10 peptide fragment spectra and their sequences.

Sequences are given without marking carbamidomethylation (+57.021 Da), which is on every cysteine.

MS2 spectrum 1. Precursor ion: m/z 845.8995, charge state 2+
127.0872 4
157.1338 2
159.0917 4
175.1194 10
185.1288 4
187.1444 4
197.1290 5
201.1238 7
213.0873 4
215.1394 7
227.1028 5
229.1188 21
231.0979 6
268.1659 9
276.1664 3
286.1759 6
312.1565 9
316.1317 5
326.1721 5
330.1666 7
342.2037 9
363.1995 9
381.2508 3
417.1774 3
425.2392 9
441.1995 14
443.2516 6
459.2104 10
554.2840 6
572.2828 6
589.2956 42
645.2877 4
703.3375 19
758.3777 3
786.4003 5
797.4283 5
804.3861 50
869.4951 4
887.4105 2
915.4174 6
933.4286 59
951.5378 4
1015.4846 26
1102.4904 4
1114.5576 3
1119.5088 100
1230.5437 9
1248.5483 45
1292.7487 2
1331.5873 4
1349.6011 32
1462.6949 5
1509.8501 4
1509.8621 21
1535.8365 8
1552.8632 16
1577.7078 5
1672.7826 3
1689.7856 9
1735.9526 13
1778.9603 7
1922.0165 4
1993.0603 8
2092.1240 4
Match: IDLTEWETNPESTR, probability 99%
Monoisotopic mass: 1689.7846 Da
Matched intensity: 72%
Explained peaks: 159.0917 W immonium, 175.1194 y1, 187.1444 internal LT-CO, 197.1290 internal LT-H2O, 201.1238 a2, 213.0873 internal TE-H2O, 215.1394 internal LT, 227.1028 internal PE, 229.1188 b2, 231.0979 internal TE, 276.1664 y2, 312.1565 internal DLT-H2O, 316.1317 internal EW, 330.1666 internal DLT, 342.2037 b3, 363.1995 y3, 417.1774 internal TEW, 425.2392 b4-H2O, 443.2516 b4, 459.2104 internal DLTE, 554.2840 b5-H2O, 589.2956 y5, 703.3375 y6, 758.3777 b6, 804.3861 y7, 887.4105 b7, 915.4174 y8-H2O, 933.4286 y8, 1119.5088 y9, 1230.5437 y10-H2O, 1248.5483 y10, 1331.5873 y11-H2O, 1349.6011 y11, 1462.6949 y12, 1577.7078 y13

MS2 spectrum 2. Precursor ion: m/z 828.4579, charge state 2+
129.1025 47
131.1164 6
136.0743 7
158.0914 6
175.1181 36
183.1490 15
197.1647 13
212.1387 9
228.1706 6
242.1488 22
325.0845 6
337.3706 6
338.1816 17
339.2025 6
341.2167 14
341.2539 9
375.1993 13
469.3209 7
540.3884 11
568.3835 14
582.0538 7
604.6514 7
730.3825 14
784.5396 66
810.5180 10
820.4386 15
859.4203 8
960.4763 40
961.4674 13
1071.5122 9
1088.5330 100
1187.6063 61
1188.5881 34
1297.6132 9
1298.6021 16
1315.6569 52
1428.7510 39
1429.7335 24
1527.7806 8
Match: KVLQVQTENLQAER, probability 99%
Monoisotopic mass: 1654.9002 Da
Matched intensity: 58%
Explained peaks: 158.0914 y1-NH3, 175.1181 y1, 228.1706 b2, 242.1488 internal LQ, 341.2167 internal VLQ, 341.2539 b3, 375.1993 y3, 469.3209 b4, 540.3884 a5, 568.3835 b5, 730.3825 y6, 859.4203 y7, 960.4763 y8, 1071.5122 y9-NH3, 1088.5330 y9, 1187.6063 y10, 1315.6569 y11, 1428.7510 y12

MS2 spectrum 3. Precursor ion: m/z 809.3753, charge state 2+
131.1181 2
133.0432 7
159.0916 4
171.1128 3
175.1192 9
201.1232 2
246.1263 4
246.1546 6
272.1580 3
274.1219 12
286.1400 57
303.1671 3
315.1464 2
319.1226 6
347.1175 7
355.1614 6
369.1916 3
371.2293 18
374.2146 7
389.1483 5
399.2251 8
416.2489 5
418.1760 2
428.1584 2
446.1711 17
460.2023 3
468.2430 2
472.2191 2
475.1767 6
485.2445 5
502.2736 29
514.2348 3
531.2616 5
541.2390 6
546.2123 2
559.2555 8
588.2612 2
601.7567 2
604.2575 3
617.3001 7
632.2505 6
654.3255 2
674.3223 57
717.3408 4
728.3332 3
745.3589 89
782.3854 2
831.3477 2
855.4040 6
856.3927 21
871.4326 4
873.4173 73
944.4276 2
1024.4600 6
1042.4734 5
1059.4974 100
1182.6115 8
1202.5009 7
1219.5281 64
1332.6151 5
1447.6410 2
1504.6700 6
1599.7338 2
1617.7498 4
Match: IGDLCWQAGDQQAR, probability 99%
Monoisotopic mass: 1616.7365 Da
Matched intensity: 91%
Explained peaks: 133.0432 C(cam) immonium, 159.0916 W immonium, 171.1128 b2, 175.1192 y1, 246.1263 internal LC-CO, 246.1546 y2, 274.1219 internal LC, 286.1400 b3, 315.1464 internal WQ, 319.1226 internal CW-CO, 347.1175 internal CW, 371.2293 a4, 374.2146 y3, 389.1483 internal DLC, 399.2251 b4, 446.1711 internal GDLC, 460.2023 internal LCW, 475.1767 internal CWQ, 485.2445 y4-NH3, 502.2736 y4, 531.2616 a5, 541.2390 b5-H2O, 546.2123 internal CWQA, 559.2555 b5, 588.2612 internal LCWQ, 601.7567 y10-NH3++, 617.3001 y5, 674.3223 y6, 728.3332 y7-NH3, 745.3589 y7, 855.4040 y8-H2O, 856.3927 y8-NH3, 873.4173 y8, 944.4276 b8, 1042.4734 y9-NH3, 1059.4974 y9, 1202.5009 y10-NH3, 1219.5281 y10, 1332.6151 y11, 1447.6410 y12, 1504.6700 y13, 1617.7498 p

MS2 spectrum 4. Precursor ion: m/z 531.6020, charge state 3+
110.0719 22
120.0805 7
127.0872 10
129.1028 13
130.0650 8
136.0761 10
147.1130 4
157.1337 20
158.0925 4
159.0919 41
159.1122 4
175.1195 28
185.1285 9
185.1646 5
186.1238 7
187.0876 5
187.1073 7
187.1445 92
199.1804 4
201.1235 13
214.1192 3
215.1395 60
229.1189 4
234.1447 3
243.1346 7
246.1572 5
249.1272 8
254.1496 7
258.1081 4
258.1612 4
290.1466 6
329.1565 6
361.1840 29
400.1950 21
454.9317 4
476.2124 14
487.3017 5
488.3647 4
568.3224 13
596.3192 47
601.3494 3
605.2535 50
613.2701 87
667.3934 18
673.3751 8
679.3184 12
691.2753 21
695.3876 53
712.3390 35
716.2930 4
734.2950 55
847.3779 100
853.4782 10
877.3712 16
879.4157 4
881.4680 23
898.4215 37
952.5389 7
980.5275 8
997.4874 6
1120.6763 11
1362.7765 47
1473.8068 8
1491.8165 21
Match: RGDAPVVWVHDGER, probability 99%
Monoisotopic mass: 1591.7855 Da
Matched intensity: 42%
Explained peaks: 110.0719 H immonium, 158.0925 y1-NH3, 159.0919 W immonium, 175.1195 y1, 249.1272 b5++, 290.1466 b6-NH3++, 329.1565 b3, 361.1840 y3, 400.1950 b4, 476.2124 y4, 568.3224 a6, 596.3192 b6, 613.2701 y5, 667.3934 a7, 695.3876 b7, 712.3390 y6, 881.4680 b8, 898.4215 y7, 952.5389 a9, 980.5275 b9, 997.4874 y8

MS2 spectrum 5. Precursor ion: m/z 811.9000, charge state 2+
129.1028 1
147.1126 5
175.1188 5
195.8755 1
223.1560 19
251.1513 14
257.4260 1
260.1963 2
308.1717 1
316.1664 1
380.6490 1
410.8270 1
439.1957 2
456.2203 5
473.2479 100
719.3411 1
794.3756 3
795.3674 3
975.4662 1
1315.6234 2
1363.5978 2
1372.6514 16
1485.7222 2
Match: HIGPDAQQQQEMLK, probability 99%
Monoisotopic mass: 1621.7882 Da
Matched intensity: 38%
Explained peaks: 129.1028 y1-H2O, 147.1126 y1, 223.1560 a2, 251.1513 b2, 260.1963 y2, 308.1717 b3, 456.2203 internal AQQQ, 719.3411 b7, 975.4662 b9, 1315.6234 y11, 1363.5978 b12, 1372.6514 y12, 1485.7222 y13

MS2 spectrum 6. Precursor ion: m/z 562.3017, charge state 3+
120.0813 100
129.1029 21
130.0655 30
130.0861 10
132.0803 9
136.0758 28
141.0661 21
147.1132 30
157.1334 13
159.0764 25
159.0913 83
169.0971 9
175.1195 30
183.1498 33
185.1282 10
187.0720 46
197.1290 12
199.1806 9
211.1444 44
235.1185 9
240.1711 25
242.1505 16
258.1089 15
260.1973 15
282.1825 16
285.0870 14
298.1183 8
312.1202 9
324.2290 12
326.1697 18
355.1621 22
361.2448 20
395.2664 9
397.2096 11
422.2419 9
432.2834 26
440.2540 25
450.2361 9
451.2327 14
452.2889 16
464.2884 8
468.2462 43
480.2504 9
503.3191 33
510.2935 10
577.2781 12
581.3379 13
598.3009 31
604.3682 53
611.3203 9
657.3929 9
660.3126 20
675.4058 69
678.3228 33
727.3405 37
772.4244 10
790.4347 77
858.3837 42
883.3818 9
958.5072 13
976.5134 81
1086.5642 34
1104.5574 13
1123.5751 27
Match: ADAPLIQWDATAATLK, probability 99%
Monoisotopic mass: 1683.8832 Da
Matched intensity: 60%
Explained peaks: 129.1029 y1-H2O, 130.0861 y1-NH3, 147.1132 y1, 159.0764 a2, 159.0913 W immonium, 169.0971 internal AP, 183.1498 internal PL-CO, 187.0720 b2, 211.1444 internal PL, 242.1505 internal IQ, 258.1089 b3, 260.1973 y2, 282.1825 internal APL, 324.2290 internal PLI, 355.1621 b4, 361.2448 y3, 395.2664 internal APLI, 397.2096 internal DAPL, 432.2834 y4, 440.2540 a5, 450.2361 b5-H2O, 452.2889 internal PLIQ, 468.2462 b5, 480.2504 y9-NH3++, 503.3191 y5, 604.3682 y6, 657.3929 y7-H2O, 675.4058 y7, 772.4244 y8-H2O, 790.4347 y8, 958.5072 y9-H2O, 976.5134 y9, 1086.5642 y10-H2O

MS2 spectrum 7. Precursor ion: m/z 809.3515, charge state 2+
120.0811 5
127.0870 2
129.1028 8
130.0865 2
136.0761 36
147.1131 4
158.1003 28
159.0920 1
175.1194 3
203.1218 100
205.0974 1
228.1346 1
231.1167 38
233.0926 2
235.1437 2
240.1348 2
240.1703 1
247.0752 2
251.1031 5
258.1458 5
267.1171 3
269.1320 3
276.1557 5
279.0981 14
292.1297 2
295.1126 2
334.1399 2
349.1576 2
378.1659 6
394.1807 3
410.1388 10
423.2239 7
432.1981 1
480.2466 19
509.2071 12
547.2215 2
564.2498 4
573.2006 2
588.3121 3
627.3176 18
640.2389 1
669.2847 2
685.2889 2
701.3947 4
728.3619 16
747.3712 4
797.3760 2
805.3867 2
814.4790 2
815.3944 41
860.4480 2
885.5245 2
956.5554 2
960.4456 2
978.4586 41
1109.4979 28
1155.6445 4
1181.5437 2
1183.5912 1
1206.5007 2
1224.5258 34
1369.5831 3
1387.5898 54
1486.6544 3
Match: MVYDMYSTFGFEK, probability 99%
Monoisotopic mass: 1616.6891 Da
Matched intensity: 86%
Explained peaks: 120.0811 F immonium, 129.1028 y1-H2O, 130.0865 y1-NH3, 136.0761 Y immonium, 147.1131 y1, 203.1218 a2, 205.0974 internal FG, 231.1167 b2, 233.0926 internal YS-H2O, 247.0752 internal DM, 251.1031 internal YS, 258.1458 y2-H2O, 267.1171 internal MY-CO, 276.1557 y2, 279.0981 internal YD, 295.1126 internal MY, 334.1399 internal GFE, 378.1659 internal VYD, 394.1807 b3, 410.1388 internal YDM, 423.2239 y3, 480.2466 y4, 509.2071 b4, 573.2006 internal YDMY, 627.3176 y5, 685.2889 y11-H2O++, 728.3619 y6, 797.3760 y7-H2O, 815.3944 y7, 960.4456 y8-H2O, 978.4586 y8, 1109.4979 y9, 1224.5258 y10, 1369.5831 y11-H2O, 1387.5898 y11, 1486.6544 y12

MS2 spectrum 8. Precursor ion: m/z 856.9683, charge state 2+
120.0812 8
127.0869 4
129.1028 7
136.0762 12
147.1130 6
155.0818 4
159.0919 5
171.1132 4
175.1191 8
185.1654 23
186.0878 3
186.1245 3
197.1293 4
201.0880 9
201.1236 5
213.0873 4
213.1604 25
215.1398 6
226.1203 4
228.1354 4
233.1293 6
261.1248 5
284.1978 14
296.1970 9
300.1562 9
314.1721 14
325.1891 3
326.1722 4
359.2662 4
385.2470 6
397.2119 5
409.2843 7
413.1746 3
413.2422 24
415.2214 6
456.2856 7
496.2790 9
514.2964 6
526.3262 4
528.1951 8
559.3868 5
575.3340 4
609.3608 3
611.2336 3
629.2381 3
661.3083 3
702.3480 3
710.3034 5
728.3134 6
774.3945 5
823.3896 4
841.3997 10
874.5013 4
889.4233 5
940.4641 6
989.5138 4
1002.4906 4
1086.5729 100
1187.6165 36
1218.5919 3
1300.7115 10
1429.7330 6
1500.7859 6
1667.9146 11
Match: IVAELTPDEADTVLVK, probability 99%
Monoisotopic mass: 1711.9244 Da
Matched intensity: 64%
Explained peaks: 129.1028 y1-H2O, 147.1130 y1, 171.1132 internal VA, 185.1654 a2, 197.1293 internal LT-H2O, 201.0880 internal AE, 201.1236 internal TV, 213.0873 internal PD, 213.1604 b2, 215.1398 internal LT, 284.1978 b3, 300.1562 internal VAE, 314.1721 internal AEL, 359.2662 y3, 385.2470 a4, 413.2422 b4, 415.2214 internal AELT, 526.3262 b5, 528.1951 internal PDEAD, 559.3868 y5, 609.3608 b6-H2O, 874.5013 y8, 989.5138 y9, 1086.5729 y10, 1187.6165 y11, 1300.7115 y12, 1429.7330 y13, 1500.7859 y14

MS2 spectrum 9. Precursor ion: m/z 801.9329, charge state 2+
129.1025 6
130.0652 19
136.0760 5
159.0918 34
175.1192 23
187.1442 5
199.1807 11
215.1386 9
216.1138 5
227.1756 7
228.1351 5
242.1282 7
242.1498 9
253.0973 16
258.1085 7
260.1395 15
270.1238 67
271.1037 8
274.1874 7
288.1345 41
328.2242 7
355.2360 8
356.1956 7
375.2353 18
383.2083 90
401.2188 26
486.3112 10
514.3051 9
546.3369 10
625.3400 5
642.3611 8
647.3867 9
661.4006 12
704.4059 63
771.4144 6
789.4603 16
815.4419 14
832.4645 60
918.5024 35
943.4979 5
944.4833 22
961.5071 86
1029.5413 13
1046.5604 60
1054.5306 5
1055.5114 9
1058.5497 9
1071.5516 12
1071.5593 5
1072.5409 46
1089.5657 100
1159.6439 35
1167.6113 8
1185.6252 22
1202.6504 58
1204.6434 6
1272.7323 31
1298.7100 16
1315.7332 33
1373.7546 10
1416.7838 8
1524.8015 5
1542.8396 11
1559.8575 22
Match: TWIITEFGAQALPR, probability 90%
Monoisotopic mass: 1601.8566 Da
Matched intensity: 47%
Explained peaks: 159.0918 W immonium, 175.1192 y1, 187.1442 internal IT-CO, 199.1807 internal II-CO, 215.1386 internal IT, 227.1756 internal II, 260.1395 a2, 270.1238 b2-H2O, 288.1345 b2, 328.2242 internal IIT, 383.2083 b3-H2O, 401.2188 b3, 486.3112 a4, 514.3051 b4, 1071.5593 y10-H2O, 1072.5409 y10-NH3, 1089.5657 y10, 1185.6252 y11-NH3, 1202.6504 y11, 1298.7100 y12-NH3, 1315.7332 y12

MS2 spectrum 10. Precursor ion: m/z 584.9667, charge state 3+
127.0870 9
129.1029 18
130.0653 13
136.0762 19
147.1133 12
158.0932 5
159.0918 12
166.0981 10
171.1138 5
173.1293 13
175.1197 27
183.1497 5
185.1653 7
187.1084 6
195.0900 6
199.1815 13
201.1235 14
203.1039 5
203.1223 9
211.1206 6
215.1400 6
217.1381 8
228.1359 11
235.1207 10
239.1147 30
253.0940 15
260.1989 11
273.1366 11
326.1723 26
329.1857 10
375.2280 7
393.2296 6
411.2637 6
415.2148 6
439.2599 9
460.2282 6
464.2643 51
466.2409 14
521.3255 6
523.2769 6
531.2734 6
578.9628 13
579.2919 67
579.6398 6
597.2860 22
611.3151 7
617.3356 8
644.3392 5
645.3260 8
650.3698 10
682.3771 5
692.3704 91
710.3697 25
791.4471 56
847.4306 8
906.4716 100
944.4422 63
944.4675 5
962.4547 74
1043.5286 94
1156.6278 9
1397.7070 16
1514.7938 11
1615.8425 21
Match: HTVQMLHDVLDAFAR, probability 99%
Monoisotopic mass: 1751.8777 Da
Matched intensity: 76%
Explained peaks: 158.0932 y1-NH3, 173.1293 internal TV-CO, 175.1197 y1, 201.1235 internal TV, 211.1206 a2, 228.1359 internal VQ, 239.1147 b2, 253.0940 internal HD, 329.1857 internal TVQ, 393.2296 y3, 415.2148 b7-H2O++, 460.2282 internal TVQM, 464.2643 y4, 466.2409 b4, 531.2734 b9++, 578.9628 p-H2O+++, 579.2919 y5, 597.2860 b5, 644.3392 y11++, 645.3260 b11++, 682.3771 a6, 692.3704 y6, 710.3697 b6, 791.4471 y7, 847.4306 b7, 906.4716 y8, 944.4422 b8-H2O, 962.4547 b8, 1043.5286 y9, 1156.6278 y10, 1397.7070 y12-H2O, 1514.7938 y13, 1615.8425 y14

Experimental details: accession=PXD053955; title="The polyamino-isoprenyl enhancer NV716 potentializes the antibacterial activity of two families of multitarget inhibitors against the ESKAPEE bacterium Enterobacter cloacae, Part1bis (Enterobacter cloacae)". This one is from Enterobacter cloacae. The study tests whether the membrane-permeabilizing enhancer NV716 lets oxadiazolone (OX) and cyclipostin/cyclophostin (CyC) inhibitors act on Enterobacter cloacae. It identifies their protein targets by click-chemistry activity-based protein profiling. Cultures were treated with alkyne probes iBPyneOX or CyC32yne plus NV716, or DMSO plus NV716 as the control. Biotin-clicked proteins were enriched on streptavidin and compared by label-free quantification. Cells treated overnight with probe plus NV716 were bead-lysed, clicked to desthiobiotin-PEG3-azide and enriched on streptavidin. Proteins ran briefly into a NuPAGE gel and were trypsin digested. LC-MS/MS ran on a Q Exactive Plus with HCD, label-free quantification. Proteolysis: trypsin. Measurements were performed with Q Exactive Plus as the instrument. Multiply charged fragments may be listed at their singly charged m/z, since the data were charge-deconvoluted.